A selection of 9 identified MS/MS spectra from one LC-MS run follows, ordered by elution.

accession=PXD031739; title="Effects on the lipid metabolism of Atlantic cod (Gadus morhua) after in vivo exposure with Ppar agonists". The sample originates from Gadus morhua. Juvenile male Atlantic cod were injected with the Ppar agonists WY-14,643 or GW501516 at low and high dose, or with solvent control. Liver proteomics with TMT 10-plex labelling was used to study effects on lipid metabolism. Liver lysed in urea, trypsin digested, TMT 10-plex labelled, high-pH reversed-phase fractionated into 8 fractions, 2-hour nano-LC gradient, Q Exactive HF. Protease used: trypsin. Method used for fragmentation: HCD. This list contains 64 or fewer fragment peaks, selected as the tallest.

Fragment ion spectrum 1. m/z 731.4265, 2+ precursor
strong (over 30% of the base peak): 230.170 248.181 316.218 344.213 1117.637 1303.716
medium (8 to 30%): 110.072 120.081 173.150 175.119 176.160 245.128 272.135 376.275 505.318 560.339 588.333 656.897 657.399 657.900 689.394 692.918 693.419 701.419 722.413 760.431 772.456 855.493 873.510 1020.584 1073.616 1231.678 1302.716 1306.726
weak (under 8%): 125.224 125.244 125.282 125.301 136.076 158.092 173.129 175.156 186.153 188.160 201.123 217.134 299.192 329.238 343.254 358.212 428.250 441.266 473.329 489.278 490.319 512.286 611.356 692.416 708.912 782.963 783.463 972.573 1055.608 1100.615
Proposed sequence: [+229.1629]-NPFLATVTVNR selected as M+1 99%
Backbone bonds with an ion: 9 of 10
Ion assignments: y1 175.119, y4 489.278, y6 689.394, y7 760.431, y9 1020.584, y10 1117.637, b1 344.213, b2 441.266, b3 588.333, b4 701.419, b5 772.456, b6 873.510, b7 972.573, b8 1073.616, y1-NH3 158.092, y2-NH3 272.135, y10-NH3 1100.615, b6-H2O 855.493, b8-H2O 1055.608, a1 316.218, a3 560.339, prec-NH3²⁺ 722.413, internal TV-CO 173.129, internal TV 201.123, internal PF-CO 217.134, internal PF 245.128, internal PFL 358.212, F immonium 120.081, tag ion 230.170

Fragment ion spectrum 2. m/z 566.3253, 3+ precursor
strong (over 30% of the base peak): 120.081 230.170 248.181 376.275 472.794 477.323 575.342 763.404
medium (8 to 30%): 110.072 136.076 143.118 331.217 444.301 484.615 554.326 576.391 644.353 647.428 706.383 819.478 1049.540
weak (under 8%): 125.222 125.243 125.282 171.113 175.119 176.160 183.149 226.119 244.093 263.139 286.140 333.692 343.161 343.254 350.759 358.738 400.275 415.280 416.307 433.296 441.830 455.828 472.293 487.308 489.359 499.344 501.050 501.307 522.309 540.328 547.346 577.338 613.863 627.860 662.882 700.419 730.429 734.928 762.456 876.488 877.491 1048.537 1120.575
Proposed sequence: [+229.1629]-TIMMGIGDAVTK[+229.1629] selected as M+2 99%
Backbone bonds with an ion: 11 of 11
Ion assignments: y1 376.275, y2 477.323, y3 576.391, y4 647.428, y5 762.456, y6 819.478, b1 331.217, b2 444.301, b3 575.342, b4 706.383, b5 763.404, b6 876.488, b8 1048.537, a2 416.307, a3 547.346, internal GI-CO 143.118, internal GI 171.113, internal GDA 244.093, internal IGD 286.140, internal GIGD 343.161, tag ion 230.170, b6 M+1 877.491, b8 M+1 1049.540

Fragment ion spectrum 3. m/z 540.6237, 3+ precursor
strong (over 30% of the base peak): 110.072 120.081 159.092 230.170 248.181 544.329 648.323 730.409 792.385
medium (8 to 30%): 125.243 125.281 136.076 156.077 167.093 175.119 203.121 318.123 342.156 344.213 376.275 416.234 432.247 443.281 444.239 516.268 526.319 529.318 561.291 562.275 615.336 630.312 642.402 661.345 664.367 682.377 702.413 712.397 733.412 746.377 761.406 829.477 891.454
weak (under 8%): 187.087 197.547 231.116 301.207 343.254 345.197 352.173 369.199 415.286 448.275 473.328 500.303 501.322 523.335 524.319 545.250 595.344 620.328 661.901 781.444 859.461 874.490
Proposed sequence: [+229.1629]-AMESLIMVFH[+57.0215]R 90%
Mass error: -2.1 ppm
Backbone bonds with an ion: 10 of 10
Ion assignments: y1 175.119, y2 369.199, y3 516.268, y4 615.336, y5 746.377, y6 859.461, b1 301.207, b2 432.247, b3 561.291, b4 648.323, b5 761.406, b6 874.490, y2-NH3 352.173, b4-H2O 630.312, a4 620.328, a5 733.412, H immonium 110.072, F immonium 120.081, tag ion 230.170

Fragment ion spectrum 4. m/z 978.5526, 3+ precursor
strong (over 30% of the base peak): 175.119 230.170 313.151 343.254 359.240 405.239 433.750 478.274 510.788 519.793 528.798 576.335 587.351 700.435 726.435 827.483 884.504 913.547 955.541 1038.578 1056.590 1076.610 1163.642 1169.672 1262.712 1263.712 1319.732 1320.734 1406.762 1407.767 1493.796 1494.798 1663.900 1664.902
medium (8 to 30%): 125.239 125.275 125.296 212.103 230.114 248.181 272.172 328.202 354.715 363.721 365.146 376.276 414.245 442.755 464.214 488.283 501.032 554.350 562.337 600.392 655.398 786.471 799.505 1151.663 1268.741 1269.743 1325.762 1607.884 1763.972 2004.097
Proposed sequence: [+229.1629]-LPNTATGATLVGLSSGVSYNVIVEALR selected as M+2 99%
Backbone bonds with an ion: 24 of 26
Ion assignments: y1 175.119, y3 359.240, y4 488.283, y5 587.351, y6 700.435, y7 799.505, y8 913.547, y9 1076.610, y10 1163.642, y11 1262.712, y12 1319.732, y13 1406.762, y14 1493.796, y16 1663.900, b1 343.254, b3 554.350, b4 655.398, b5 726.435, b6 827.483, b7 884.504, b8 955.541, b9 1056.590, b10 1169.672, b11 1268.741, b12 1325.762, b9-H2O 1038.578, b10-H2O 1151.663, internal PN 212.103, internal ATG 230.114, internal PNT 313.151, internal SYN 365.146, internal VSYN 464.214, tag ion 230.170, y11 M+1 1263.712, b11 M+1 1269.743, y12 M+1 1320.734, y13 M+1 1407.767, y14 M+1 1494.798, y16 M+1 1664.902

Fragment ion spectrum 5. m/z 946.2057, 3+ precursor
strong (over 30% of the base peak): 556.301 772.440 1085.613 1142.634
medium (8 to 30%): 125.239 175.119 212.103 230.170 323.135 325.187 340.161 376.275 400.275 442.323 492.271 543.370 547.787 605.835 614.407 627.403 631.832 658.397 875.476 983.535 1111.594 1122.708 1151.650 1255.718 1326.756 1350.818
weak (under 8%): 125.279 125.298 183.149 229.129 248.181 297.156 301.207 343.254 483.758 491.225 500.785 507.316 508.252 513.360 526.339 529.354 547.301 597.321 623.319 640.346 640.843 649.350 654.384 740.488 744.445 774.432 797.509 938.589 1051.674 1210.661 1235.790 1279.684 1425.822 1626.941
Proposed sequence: [+229.1629]-LVSENPNQVSLVALGPLTNLAMAVR selected as M+1 99%
Backbone bonds with an ion: 17 of 24
Ion assignments: y1 175.119, y5 547.301, y7 774.432, y8 875.476, y10 1085.613, y11 1142.634, y12 1255.718, y13 1326.756, y14 1425.822, b1 343.254, b2 442.323, b3 529.354, b4 658.397, b5 772.440, b7 983.535, b8 1111.594, b9 1210.661, b10-H2O 1279.684, a5 744.445, internal NP 212.103, internal PNQ 340.161, tag ion 230.170

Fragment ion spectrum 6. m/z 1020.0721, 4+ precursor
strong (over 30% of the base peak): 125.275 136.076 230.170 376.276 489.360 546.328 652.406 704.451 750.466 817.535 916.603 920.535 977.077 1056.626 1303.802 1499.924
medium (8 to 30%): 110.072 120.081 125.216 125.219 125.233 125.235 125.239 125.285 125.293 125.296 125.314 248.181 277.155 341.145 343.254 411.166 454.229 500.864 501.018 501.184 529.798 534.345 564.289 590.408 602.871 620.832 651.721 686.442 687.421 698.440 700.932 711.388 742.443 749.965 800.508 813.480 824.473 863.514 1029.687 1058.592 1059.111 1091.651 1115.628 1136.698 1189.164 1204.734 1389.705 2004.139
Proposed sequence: [+229.1629]-IEK[+229.1629]FDLVPVPENLYGGFYTGDAYLVLNTIK[+229.1629] selected as M+1 99%
Backbone bonds with an ion: 18 of 29
Ion assignments: y1 376.276, y2 489.360, y3 590.408, y4 704.451, y5 817.535, y6 916.603, y7 1029.687, b1 343.254, b5 1091.651, b5²⁺ 546.328, b6 1204.734, b6²⁺ 602.871, b7 1303.802, b7²⁺ 652.406, b8²⁺ 700.932, b9 1499.924, b9²⁺ 750.466, b11²⁺ 863.514, b12²⁺ 920.535, b13²⁺ 977.077, b16²⁺ 1115.628, b17²⁺ 1189.164, y4-H2O 686.442, y4-NH3 687.421, y5-NH3 800.508, internal LY 277.155, internal PEN 341.145, internal PENL 454.229, F immonium 120.081, Y immonium 136.076, tag ion 230.170

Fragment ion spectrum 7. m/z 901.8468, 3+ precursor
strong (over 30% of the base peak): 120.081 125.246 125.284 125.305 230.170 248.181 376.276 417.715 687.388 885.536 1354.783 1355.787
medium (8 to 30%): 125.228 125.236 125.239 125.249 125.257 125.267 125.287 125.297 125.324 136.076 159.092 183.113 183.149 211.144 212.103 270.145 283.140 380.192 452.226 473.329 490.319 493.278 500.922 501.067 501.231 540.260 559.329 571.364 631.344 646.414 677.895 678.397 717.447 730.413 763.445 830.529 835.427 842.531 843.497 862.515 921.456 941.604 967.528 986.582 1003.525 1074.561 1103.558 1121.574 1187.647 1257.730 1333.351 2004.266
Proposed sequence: [+229.1629]-ESLQM[+15.9949]SLSLLPPNALVGLITFGR selected as M+2 90%
Backbone bonds with an ion: 8 of 22
Ion assignments: y7 763.445, y8 862.515, y12 1257.730, y13 1354.783, y13²⁺ 677.895, b3 559.329, b4 687.388, b6 921.456, b8 1121.574, b8-H2O 1103.558, internal PNA 283.140, internal PPNA 380.192, internal PPNAL 493.278, F immonium 120.081, tag ion 230.170, y13²⁺ M+1 678.397, y13 M+1 1355.787

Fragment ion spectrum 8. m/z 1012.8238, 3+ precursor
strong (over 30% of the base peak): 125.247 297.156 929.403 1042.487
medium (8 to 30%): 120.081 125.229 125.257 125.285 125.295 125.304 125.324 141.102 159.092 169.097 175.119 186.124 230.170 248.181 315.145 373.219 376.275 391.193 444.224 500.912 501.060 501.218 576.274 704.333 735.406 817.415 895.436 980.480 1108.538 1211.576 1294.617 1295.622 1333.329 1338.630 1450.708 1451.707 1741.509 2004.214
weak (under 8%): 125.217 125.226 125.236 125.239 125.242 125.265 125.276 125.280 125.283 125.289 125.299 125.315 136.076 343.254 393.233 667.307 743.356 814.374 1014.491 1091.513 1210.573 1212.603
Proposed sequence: [+229.1629]-YC[+57.0215]NFDIPAQFVGVWQYLQNASER selected as M+2 90%
Backbone bonds with an ion: 16 of 22
Ion assignments: y1 175.119, y3 391.193, y5 576.274, y6 704.333, y7 817.415, y8 980.480, y9 1108.538, y10 1294.617, y12 1450.708, b1 393.233, b3 667.307, b4 814.374, b5 929.403, b6 1042.487, b8 1210.573, b9 1338.630, y4-H2O 444.224, y9-NH3 1091.513, a6 1014.491, internal PA-CO 141.102, internal PA 169.097, internal PAQ 297.156, internal WQ 315.145, F immonium 120.081, Y immonium 136.076, W immonium 159.092, tag ion 230.170, b8 M+1 1211.576, y10 M+1 1295.622, y12 M+1 1451.707

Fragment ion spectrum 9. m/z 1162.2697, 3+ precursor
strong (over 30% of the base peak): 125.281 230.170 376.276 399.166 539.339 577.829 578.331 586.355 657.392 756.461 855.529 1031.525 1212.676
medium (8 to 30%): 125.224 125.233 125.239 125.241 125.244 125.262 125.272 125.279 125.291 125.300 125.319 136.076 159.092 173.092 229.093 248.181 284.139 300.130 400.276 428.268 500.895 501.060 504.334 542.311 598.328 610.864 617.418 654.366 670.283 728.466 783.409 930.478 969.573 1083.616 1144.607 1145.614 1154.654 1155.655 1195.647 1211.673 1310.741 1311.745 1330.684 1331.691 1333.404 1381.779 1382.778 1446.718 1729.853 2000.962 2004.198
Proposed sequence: [+229.1629]-GLWAVVNNAGVATPSSPWDWLTFEDYK[+229.1629] selected as M+3 99%
Backbone bonds with an ion: 19 of 26
Ion assignments: y1 376.276, y2 539.339, y3 654.366, y4 783.409, y5 930.478, y6 1031.525, y7 1144.607, y8 1330.684, b2 400.276, b3 586.355, b4 657.392, b5 756.461, b6 855.529, b7 969.573, b8 1083.616, b9 1154.654, b10 1211.673, b11 1310.741, b12 1381.779, a5 728.466, internal AT 173.092, internal NN 229.093, internal PW 284.139, internal NNA 300.130, internal PWD 399.166, internal PSSPWD 670.283, Y immonium 136.076, W immonium 159.092, tag ion 230.170, y7 M+1 1145.614, b9 M+1 1155.655, b10 M+1 1212.676, b11 M+1 1311.745, y8 M+1 1331.691, b12 M+1 1382.778